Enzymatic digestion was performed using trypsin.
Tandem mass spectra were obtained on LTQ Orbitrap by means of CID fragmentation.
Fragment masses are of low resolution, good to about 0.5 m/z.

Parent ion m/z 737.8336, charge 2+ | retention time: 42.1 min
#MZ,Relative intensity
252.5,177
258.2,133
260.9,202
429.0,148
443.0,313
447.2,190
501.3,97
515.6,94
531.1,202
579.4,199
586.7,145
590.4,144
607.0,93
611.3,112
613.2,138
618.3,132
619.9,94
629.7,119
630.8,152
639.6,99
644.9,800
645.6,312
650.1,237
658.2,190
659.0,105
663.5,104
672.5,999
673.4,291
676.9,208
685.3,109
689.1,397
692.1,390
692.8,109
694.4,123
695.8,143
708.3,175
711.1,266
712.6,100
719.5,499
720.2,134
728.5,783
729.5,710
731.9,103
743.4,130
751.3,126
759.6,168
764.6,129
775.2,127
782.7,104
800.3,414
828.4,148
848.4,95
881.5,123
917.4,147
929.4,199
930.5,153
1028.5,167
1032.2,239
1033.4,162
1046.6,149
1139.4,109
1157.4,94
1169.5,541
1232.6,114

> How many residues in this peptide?
Its length is 12 residues.

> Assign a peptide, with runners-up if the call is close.
SVMEVEKNDHC(+71.04)I (confidence 99%)

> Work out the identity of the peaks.
* 443.0 = y3
* 800.3 = y6
* 929.4 = y7
* 1028.5 = y8
* 1157.4 = y9
* 579.4 = y9^2
* 644.9 = y10^2
* 694.4 = y11^2
* 447.2 = b4
* 917.4 = b8
* 1169.5 = b10
* 672.5 = b11^2 or y5
* 728.5 = precursor-18^2

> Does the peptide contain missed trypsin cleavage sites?
The enzyme failed to cut after K7, giving a count of 1.

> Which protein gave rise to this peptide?
3-methyl-2-oxobutanoate dehydrogenase subunit VorB (CPZ25_019420, A0A4P9CEP2), residues 344 to 355.

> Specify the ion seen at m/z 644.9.
The peak at m/z 644.9 is the ion y10^2, which here means the last 10 residues (MEVEKNDHCI), charge 2+.

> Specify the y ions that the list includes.
y3, y6, y7, y8, y9, y10 and y11.